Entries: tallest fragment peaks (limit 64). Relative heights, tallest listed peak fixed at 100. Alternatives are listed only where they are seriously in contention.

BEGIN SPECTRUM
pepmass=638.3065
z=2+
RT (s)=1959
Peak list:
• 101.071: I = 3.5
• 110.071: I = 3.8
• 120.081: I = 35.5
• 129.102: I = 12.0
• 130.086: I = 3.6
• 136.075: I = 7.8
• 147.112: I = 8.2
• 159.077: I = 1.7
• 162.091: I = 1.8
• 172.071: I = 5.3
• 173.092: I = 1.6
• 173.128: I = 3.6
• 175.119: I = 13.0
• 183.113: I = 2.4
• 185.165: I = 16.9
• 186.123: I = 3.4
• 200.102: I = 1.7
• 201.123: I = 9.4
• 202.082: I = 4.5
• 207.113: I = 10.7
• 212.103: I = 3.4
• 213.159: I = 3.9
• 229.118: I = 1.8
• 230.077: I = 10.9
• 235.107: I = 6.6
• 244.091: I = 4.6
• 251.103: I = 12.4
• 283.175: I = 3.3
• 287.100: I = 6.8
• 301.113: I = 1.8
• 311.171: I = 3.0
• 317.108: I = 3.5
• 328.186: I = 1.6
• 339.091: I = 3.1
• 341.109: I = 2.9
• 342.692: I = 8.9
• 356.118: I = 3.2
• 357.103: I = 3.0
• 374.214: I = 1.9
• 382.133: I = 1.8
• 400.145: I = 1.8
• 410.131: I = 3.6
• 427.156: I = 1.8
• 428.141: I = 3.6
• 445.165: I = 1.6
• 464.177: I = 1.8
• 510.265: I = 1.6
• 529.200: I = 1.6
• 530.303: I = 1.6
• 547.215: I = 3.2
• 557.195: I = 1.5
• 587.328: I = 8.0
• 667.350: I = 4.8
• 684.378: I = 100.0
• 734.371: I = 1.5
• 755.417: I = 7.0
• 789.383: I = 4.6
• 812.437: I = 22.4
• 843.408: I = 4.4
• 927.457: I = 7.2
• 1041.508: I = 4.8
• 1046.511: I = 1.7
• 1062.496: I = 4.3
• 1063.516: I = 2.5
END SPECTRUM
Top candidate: FSNDGAPGGVAQR (99%)
Modifications: none
Theoretical neutral mass: 1274.6004 Da
Precursor mass error: -1.5 ppm
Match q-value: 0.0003
Precursor neutral mass: 1274.598 Da
Stretches of unproven order: F1-S2, G9-V10, A11-Q12
Peak assignments: {"y1+": 175.119, "y3+": 374.214, "y5+": 530.303, "y6+": 587.328, "y7+": 684.378, "y7++": 342.692, "y8+": 755.417, "y9+": 812.437, "y10+": 927.457, "y11+": 1041.508, "b2+": 235.107, "b4+": 464.177, "y7-NH3+": 667.350, "a2+": 207.113, "internal AQ": 200.102, "internal SN": 202.082, "internal PGG": 212.103, "internal ND": 230.077, "internal DGA": 244.091, "internal NDG": 287.100, "internal PGGV": 311.171, "internal SND": 317.108, "internal PGGVAQ": 510.265, "imm Q": 101.071, "imm F": 120.081}

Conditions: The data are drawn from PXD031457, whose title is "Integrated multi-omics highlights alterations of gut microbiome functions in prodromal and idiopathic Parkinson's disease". Sample details: organism: human gut metagenome; material: feces. Digested with trypsin. Instrument: Q Exactive HF.